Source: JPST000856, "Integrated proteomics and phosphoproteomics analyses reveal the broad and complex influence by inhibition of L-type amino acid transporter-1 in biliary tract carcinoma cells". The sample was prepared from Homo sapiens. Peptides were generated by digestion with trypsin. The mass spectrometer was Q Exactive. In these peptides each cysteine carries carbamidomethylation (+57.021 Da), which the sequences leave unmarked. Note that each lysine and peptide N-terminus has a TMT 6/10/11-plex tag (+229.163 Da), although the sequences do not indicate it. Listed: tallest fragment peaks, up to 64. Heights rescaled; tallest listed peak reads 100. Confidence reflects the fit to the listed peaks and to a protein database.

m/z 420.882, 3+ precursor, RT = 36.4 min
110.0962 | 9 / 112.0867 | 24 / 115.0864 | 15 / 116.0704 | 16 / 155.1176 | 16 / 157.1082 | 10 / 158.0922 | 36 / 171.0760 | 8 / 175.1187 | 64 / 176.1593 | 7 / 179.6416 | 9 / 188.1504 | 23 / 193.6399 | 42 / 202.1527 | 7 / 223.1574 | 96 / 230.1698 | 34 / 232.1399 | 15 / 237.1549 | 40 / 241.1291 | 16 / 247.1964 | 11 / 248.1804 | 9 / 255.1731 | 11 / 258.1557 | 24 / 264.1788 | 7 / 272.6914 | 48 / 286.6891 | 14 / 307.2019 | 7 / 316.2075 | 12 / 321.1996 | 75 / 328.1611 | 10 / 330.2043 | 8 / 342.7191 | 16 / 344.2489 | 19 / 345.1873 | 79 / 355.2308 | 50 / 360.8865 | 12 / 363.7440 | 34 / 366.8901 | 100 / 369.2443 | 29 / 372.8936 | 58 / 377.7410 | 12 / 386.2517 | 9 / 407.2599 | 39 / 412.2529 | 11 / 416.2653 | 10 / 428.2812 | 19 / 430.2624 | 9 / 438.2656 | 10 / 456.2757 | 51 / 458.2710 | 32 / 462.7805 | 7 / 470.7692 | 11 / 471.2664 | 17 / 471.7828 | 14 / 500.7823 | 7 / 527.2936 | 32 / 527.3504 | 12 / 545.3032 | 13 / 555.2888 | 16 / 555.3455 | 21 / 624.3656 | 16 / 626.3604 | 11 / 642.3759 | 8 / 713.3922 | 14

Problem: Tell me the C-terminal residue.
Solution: Arginine (R).

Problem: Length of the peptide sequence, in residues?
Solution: The peptide is 8 residues long.

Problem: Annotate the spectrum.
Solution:
112.0867,R-NH3 immonium
157.1082,y1-H2O
158.0922,y1-NH3
175.1187,y1
193.6399,b1++
230.1698,tag ion
237.1549,b2++
258.1557,y2-CH4SO
286.6891,b3++
321.1996,b4-H3PO4++
345.1873,y3-CH4SO
377.7410,b5-H3PO4++
456.2757,b2-NH3
458.2710,y4-CH4SO
555.3455,b3-NH3

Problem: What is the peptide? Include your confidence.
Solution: RSVS[Phospho]LSM[Oxidation]R (prob. 95%)

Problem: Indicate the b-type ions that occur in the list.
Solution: b1, b2 and b3.

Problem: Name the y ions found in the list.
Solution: y1.

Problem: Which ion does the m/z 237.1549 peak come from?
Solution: It is b2++ at m/z 237.1549: the first 2 residues (RS), charge 2+.